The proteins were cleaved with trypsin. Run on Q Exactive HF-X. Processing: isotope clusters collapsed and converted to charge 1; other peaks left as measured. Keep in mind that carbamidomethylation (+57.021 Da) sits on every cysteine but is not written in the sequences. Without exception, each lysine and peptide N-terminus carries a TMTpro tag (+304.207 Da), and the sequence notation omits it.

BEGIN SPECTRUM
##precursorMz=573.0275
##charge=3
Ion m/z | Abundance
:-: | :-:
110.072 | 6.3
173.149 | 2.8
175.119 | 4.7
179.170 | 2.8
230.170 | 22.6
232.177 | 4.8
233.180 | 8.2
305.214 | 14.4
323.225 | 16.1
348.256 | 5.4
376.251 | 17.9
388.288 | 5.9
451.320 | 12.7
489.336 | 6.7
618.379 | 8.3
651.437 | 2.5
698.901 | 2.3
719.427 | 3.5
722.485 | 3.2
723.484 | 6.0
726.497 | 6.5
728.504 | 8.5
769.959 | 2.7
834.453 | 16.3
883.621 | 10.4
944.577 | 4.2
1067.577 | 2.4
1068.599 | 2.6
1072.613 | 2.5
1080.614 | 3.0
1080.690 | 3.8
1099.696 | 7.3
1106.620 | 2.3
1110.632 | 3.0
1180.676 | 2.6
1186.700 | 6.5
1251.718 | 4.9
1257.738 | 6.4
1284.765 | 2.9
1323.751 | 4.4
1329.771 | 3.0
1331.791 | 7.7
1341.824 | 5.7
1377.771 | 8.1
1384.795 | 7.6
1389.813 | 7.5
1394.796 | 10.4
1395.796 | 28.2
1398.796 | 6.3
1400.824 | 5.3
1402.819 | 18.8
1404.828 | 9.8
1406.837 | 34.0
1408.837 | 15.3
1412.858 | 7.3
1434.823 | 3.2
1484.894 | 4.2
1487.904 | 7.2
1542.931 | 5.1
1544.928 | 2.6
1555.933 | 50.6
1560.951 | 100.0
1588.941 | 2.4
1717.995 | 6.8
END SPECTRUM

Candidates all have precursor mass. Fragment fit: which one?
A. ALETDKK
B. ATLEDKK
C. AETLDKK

ALETDKK, option A.

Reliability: very high
Interpreted peaks:
305.214 intact tag
348.256 a1
376.251 b1
451.320 y1
489.336 b2
618.379 b3
719.427 b4
834.453 b5
883.621 y2
1099.696 y4
1341.824 y6